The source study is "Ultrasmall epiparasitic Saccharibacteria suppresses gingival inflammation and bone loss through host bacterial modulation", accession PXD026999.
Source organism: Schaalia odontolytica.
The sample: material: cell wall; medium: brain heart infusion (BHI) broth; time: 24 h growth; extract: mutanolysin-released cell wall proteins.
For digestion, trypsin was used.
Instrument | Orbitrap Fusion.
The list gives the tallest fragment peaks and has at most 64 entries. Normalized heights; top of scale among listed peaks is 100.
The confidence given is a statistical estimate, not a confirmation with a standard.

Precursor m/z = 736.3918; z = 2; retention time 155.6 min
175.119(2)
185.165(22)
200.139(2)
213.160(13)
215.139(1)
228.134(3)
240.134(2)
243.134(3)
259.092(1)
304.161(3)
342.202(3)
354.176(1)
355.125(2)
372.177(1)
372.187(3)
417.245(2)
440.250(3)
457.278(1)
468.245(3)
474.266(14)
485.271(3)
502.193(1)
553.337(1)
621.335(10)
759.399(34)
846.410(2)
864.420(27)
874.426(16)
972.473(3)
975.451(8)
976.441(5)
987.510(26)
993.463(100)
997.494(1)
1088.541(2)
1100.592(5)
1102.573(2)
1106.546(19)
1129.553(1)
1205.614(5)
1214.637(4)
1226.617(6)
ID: GSINILDPTSELGR
ID confidence: 99%
PTMs: none
Calculated monoisotopic mass: 1470.7678 Da
Mass error: +0.8 ppm
Share of listed intensity explained: 32%
Neutral mass: 1470.769 Da
Order taken from the database: G1-I3, P8-S10, E11-G13
What each peak is:
175.119(2) y1
185.165(22) none
200.139(2) none
213.160(13) none
215.139(1) none
228.134(3) none
240.134(2) b3-H2O
243.134(3) none
259.092(1) none
304.161(3) none
342.202(3) internal ILD
354.176(1) b4-H2O
355.125(2) none
372.177(1) none
372.187(3) b4
417.245(2) none
440.250(3) none
457.278(1) a5
468.245(3) b5-NH3
474.266(14) y4
485.271(3) b5
502.193(1) none
553.337(1) none
621.335(10) none
759.399(34) y7
846.410(2) none
864.420(27) none
874.426(16) y8
972.473(3) none
975.451(8) none
976.441(5) none
987.510(26) y9
993.463(100) none
997.494(1) none
1088.541(2) none
1100.592(5) y10
1102.573(2) none
1106.546(19) none
1129.553(1) none
1205.614(5) none
1214.637(4) y11
1226.617(6) none